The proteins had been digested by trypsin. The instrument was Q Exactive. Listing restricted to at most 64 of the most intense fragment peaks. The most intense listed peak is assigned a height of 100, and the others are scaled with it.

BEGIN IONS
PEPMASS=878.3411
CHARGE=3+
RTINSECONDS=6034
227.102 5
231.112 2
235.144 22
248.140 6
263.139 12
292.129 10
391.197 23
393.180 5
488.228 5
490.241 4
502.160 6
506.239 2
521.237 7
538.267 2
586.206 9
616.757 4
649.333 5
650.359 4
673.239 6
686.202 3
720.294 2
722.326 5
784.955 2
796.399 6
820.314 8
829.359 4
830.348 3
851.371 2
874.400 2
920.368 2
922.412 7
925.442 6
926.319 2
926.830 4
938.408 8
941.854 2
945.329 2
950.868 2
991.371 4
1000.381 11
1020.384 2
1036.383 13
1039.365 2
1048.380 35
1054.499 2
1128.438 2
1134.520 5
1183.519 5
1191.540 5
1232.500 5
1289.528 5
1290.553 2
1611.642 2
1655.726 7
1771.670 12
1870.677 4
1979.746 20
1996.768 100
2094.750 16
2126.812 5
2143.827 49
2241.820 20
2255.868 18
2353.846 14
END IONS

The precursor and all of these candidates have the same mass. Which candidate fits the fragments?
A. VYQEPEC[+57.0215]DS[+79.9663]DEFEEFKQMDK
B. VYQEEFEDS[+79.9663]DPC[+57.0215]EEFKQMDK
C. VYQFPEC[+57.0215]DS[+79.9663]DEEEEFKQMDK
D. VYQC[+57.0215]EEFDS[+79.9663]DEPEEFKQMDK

The answer is C, VYQFPEC[+57.0215]DS[+79.9663]DEEEEFKQMDK. Series b and y, matched ions: 8 for A, 8 for B, 11 for C and 8 for D.

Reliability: almost certain
Peak identities: 1048.380 y16++, 391.197 b3, 235.144 a2, 2094.750 b16-H2O, 2353.846 b18-H2O, 263.139 b2, 1771.670 y14-H3PO4, 521.237 y4, 502.160 PEC[+57.0215]D internal, 796.399 y6, 925.442 y7, 393.180 y3, 1183.519 y9, 649.333 y5, 950.868 y15-H3PO4++, 1611.642 y13-H3PO4, 926.319 y14-H2O++, 1054.499 y8, 538.267 b4, 1039.365 y16-H2O++